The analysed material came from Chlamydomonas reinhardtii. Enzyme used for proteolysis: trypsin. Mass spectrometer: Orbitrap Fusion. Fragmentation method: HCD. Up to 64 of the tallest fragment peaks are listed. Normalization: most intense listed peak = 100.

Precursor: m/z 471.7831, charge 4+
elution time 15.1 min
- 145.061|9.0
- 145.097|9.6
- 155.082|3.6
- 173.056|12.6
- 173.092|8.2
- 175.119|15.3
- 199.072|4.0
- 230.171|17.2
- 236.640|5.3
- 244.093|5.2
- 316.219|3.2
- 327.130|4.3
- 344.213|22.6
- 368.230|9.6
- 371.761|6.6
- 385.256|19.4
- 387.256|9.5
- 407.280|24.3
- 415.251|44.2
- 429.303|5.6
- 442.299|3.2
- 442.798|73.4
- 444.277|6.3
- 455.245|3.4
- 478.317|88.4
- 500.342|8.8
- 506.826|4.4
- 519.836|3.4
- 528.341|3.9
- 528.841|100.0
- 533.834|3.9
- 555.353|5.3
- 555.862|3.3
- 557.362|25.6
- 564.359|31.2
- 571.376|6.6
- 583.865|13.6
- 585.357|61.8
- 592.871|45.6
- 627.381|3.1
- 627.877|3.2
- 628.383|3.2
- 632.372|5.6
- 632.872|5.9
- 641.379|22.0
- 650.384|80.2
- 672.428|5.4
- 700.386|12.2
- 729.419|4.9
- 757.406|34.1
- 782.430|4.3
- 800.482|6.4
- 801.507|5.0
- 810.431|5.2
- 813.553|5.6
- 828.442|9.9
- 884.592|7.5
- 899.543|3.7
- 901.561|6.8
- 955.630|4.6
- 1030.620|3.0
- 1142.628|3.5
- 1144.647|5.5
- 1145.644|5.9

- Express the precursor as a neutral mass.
  Neutral mass = 4 × (m/z − 1.00728) = 1883.103 Da.

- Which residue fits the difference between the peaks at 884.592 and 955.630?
  Between the peaks lies a gap of 71.038, matching alanine (A), for which the residue mass is 71.037.

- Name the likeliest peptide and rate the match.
  (+229.16)-NAGLN(+0.98)GATAAAK(+229.16)PLR
Probability correct: 0.99

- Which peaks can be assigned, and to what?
  145.06 N(+0.98)G-CO internal; 145.10 AT-CO internal; 155.08 AT-H2O internal; 173.06 N(+0.98)G internal; 173.09 AT internal; 175.12 y1; 230.17 cleaved tag; 244.09 N(+0.98)GA internal; 316.22 a1; 344.21 b1; 368.23 y3-NH3; 371.76 y4^2+; 385.26 y3; 387.26 a2; 407.28 y5^2+; 415.25 b2; 429.30 AK(+229.16) internal; 442.80 y6^2+; 444.28 a3; 455.25 b3-NH3; 478.32 y7^2+; 500.34 AAK(+229.16) internal; 519.84 y8-H2O^2+; 528.84 y8^2+; 555.35 y9-H2O^2+; 557.36 a4; 564.36 y9^2+; 571.38 AAAK(+229.16) internal; 583.87 y10-H2O^2+; 585.36 b4; 592.87 y10^2+; 641.38 y11-H2O^2+; 650.38 y11^2+; 700.39 b5; 757.41 b6; 810.43 b7-H2O; 813.55 y5; 828.44 b7; 884.59 y6; 955.63 y7

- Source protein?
  Uncharacterized protein (CHLRE_09g392867v5, A0A2K3DCH9), residues 2696 to 2710; the same sequence is also encoded elsewhere (other genes: 1).

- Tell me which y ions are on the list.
  y1, y3, y4, y5, y6, y7, y8, y9, y10 and y11.

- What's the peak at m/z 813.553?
  m/z 813.553 is y5: the last 5 residues (AKPLR), charge 1+.